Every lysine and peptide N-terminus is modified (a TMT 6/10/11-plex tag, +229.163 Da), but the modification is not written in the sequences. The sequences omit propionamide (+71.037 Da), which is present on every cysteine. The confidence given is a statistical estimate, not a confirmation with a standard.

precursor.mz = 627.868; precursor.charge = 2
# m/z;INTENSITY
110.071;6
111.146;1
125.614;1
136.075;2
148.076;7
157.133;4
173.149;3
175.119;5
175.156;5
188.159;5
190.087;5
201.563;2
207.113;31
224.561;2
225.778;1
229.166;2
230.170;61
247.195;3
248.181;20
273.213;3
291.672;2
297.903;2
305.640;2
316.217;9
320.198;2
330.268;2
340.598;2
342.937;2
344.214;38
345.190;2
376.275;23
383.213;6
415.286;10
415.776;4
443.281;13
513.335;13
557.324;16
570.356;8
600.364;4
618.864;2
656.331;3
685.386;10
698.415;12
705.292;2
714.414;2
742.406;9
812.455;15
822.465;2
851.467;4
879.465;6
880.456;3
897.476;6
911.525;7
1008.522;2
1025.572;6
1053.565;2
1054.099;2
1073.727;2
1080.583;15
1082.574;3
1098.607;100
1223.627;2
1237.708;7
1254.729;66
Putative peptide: NVNAGGHK (secure)
Modified residues: only the fixed ones | Chemical formula: C48[13C]8H93N15[15N]2O15 | Theoretical neutral mass: 1253.7246 Da | Share of listed intensity explained: 53% | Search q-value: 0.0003 | Protein's organism: Mus musculus | Precursor neutral mass: 1253.721 Da
Fragment assignments: 110.071 H immonium, 230.170 intact tag, 316.217 a_1, 344.214 b_1, 376.275 y_1, 415.286 a_2, 443.281 b_2, 513.335 y_2, 557.324 b_3, 570.356 y_3, 618.864 p-H2O^2+, 685.386 b_5, 698.415 y_5, 714.414 a_6, 742.406 b_6, 812.455 y_6, 851.467 a_7, 879.465 b_7, 911.525 y_7, 1254.729 p

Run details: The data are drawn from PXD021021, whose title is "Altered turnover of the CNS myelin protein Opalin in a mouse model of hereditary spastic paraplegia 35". Species sampled: Mus musculus. Recorded for this sample: material: brain myelin; mixed conditions: wild type and FA2H knockout at 6, 13 and 17 months. Cleavage enzyme: trypsin. Run on LTQ Orbitrap Velos. Fragments with a clear isotope pattern were recalculated as singly charged ions.